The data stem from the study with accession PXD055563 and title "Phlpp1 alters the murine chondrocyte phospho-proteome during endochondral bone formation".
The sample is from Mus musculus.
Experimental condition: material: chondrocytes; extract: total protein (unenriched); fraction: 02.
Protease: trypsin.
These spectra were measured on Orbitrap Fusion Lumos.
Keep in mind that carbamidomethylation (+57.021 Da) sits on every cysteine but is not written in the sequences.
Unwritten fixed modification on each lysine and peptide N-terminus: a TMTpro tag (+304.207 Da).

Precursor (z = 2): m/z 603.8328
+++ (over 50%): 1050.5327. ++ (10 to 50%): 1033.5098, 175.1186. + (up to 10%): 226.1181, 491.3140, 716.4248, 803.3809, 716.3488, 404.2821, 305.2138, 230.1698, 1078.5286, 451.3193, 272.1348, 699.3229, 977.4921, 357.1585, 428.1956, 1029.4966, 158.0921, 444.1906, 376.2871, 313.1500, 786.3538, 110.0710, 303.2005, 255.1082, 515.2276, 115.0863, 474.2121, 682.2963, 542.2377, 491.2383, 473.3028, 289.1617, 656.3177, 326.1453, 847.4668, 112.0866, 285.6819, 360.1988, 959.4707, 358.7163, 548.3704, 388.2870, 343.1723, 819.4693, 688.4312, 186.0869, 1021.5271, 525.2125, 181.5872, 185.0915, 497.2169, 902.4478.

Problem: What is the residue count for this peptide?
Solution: Number of residues: 8.

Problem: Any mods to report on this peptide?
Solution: No, none to report.

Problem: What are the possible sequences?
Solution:
* VSPQMANR (near certain, 99%)

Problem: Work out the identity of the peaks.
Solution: immonium R-NH3 112.09, y(1)-NH3 158.09, y(1) 175.12, y(2)-NH3 272.13, y(2) 289.16, cleaved tag 305.21, int SPQ 313.15, y(3)-NH3 343.17, int PQM 357.16, y(3) 360.20, a(1) 376.29, b(1) 404.28, int PQMA 428.20, int SPQM 444.19, b(2)-H2O 473.30, y(4)-NH3 474.21, y(4) 491.24, b(2) 491.31, int PQMAN 542.24, a(4) 688.43, y(6)-NH3 699.32, y(6) 716.35, b(4) 716.42, y(7)-NH3 786.35, y(7) 803.38, a(5) 819.47, b(5) 847.47

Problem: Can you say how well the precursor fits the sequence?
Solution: The m/z should be 603.8328 in theory, so the error is -0.1 ppm.

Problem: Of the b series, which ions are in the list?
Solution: b1, b2, b4 and b5.

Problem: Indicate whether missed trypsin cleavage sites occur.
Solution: None.